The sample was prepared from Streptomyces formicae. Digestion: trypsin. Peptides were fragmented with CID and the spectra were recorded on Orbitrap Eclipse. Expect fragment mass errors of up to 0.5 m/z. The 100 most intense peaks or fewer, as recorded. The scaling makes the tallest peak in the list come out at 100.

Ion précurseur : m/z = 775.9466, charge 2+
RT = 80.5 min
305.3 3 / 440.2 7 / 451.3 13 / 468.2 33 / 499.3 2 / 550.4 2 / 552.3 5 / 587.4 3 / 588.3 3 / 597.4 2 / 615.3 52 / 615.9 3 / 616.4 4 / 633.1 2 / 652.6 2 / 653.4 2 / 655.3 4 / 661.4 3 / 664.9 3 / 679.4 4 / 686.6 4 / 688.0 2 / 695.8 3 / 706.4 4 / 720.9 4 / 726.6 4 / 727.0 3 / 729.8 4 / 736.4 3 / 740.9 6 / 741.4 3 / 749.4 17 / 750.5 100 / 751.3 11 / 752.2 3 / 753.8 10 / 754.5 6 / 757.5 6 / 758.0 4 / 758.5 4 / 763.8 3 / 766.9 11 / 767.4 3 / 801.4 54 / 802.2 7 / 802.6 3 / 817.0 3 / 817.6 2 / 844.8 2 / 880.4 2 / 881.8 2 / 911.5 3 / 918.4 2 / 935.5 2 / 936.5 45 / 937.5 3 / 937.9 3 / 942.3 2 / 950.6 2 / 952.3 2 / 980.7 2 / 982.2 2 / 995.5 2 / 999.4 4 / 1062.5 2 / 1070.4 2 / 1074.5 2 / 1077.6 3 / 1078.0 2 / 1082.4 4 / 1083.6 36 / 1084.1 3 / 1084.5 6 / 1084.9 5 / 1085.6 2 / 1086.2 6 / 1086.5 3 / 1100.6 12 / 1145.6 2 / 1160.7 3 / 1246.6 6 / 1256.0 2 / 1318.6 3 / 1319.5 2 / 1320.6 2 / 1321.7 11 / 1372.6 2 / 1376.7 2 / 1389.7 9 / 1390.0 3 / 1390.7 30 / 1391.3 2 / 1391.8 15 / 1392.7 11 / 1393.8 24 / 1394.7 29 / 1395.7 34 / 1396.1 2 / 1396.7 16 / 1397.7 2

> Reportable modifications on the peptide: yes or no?
Yes, this peptide has a TMTpro tag on the N-terminus and a TMTpro tag on K7.

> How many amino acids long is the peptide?
Residue count: 7.

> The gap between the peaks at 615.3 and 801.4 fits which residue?
The gap comes to 186.1. The residue that fits is tryptophan (W), residue mass 186.1.

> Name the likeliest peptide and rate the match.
{"(tmtpro)-YFWPTTK(tmtpro)": 0.99}

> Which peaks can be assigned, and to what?
  750.5 y4
  801.4 b3
  615.3 b2
  936.5 y5
  1083.6 y6
  468.2 b1
  451.3 y1
  1100.6 b6
  751.3 y4 M+1
  766.9 precursor-H2O²⁺
  440.2 a1
  802.2 b3 M+1
  552.3 y2
  587.4 a2
  937.5 y5 M+1
  880.4 b4-H2O
  653.4 y3
  597.4 b2-H2O

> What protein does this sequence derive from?
Serine/threonine protein kinase (KY5_6481, A0A291QIF1), residues 43 to 49.